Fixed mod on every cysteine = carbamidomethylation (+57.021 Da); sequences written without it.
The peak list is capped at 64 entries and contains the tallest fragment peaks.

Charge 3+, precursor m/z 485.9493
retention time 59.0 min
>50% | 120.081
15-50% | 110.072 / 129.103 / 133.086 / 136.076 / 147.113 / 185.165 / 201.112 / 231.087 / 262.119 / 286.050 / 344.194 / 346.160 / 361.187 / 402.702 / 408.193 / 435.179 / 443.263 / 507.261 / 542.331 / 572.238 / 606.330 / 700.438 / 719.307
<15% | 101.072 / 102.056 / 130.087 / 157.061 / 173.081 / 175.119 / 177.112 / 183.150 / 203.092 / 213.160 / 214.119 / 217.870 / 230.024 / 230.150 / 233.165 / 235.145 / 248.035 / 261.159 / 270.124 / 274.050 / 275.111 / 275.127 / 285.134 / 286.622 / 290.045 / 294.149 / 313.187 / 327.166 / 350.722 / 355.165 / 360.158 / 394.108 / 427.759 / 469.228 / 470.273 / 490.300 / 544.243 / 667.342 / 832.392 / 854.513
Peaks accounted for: 101.072 Imm-Q, 120.081 Imm-F, 129.103 y1-H2O+, 130.087 y1-NH3+, 147.113 y1+, 230.150 y2-H2O+, 262.119 b2+, 350.722 y5++, 361.187 b3+, 427.759 y7++, 490.300 y3+, 700.438 y5+, 854.513 y7+
Top candidate: FNVIQPGPIK(+114.04)TK (0.99)
Mods: a diglycine remnant of ubiquitin on K10 | Precursor mass error: +1.0 ppm | Explained intensity: 29% | From protein: 2,4-dienoyl-CoA reductase [(3E)-enoyl-CoA-producing], mitochondrial (DECR1, Q16698) | Residues the ladder does not order: F1-N2, I4-Q5, P6-G7, P8-I9, K10-T11

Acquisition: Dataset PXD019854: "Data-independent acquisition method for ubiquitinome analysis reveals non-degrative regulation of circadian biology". The sample originates from Homo sapiens. Sample details: strain: U2OS; material: cells; treatment: MG132 (proteasome inhibitor); dose: 10 µM; time: 4 h; medium: DMEM with 10% fetal bovine serum; extract: diGly (K-ε-GG) antibody enrichment; fraction: pool P1. Digest: trypsin. Precursors were fragmented using HCD; instrument: Q Exactive.